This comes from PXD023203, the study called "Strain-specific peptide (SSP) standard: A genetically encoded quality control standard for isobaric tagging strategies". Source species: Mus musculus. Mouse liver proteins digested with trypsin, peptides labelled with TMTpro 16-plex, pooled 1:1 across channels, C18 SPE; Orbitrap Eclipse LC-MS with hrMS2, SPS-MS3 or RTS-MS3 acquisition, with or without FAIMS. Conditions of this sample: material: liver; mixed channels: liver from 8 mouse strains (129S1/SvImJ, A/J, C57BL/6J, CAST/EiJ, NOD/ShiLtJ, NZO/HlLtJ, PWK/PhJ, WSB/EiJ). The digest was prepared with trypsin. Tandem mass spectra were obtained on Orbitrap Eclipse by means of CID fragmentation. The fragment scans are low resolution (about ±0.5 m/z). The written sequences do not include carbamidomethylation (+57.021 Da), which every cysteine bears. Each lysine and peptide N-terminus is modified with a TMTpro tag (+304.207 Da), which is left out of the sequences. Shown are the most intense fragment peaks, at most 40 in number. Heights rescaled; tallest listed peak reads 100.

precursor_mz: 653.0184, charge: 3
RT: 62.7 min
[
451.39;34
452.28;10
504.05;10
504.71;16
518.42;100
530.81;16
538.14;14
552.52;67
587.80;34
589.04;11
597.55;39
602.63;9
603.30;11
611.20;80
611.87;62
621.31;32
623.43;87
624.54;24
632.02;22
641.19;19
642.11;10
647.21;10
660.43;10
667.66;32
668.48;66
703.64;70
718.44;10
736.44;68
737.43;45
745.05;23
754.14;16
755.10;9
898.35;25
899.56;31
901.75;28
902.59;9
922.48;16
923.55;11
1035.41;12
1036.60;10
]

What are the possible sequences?
SNDYNHWLATK
Posterior probability: 99%

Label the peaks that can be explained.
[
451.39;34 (y1)
452.28;10 (y1 13C)
504.05;10 (?)
504.71;16 (?)
518.42;100 (b6++)
530.81;16 (y6++)
538.14;14 (?)
552.52;67 (y2)
587.80;34 (y7++)
589.04;11 (?)
597.55;39 (?)
602.63;9 (?)
603.30;11 (b3-H2O)
611.20;80 (b7++)
611.87;62 (?)
621.31;32 (b3)
623.43;87 (y3)
624.54;24 (y3 13C)
632.02;22 (?)
641.19;19 (?)
642.11;10 (?)
647.21;10 (p-H2O+++)
660.43;10 (?)
667.66;32 (b8++)
668.48;66 (?)
703.64;70 (b9++)
718.44;10 (y4-H2O)
736.44;68 (y4)
737.43;45 (?)
745.05;23 (b10-H2O++)
754.14;16 (b10++)
755.10;9 (?)
898.35;25 (b5)
899.56;31 (?)
901.75;28 (?)
902.59;9 (?)
922.48;16 (y5)
923.55;11 (y5 13C)
1035.41;12 (b6)
1036.60;10 (b6 13C)
]

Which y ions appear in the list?
y1, y2, y3, y4, y5, y6 and y7.

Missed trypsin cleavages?
Zero.

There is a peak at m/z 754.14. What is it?
Ion b10++ is the peak at m/z 754.14: the first 10 residues (SNDYNHWLAT), charge 2+.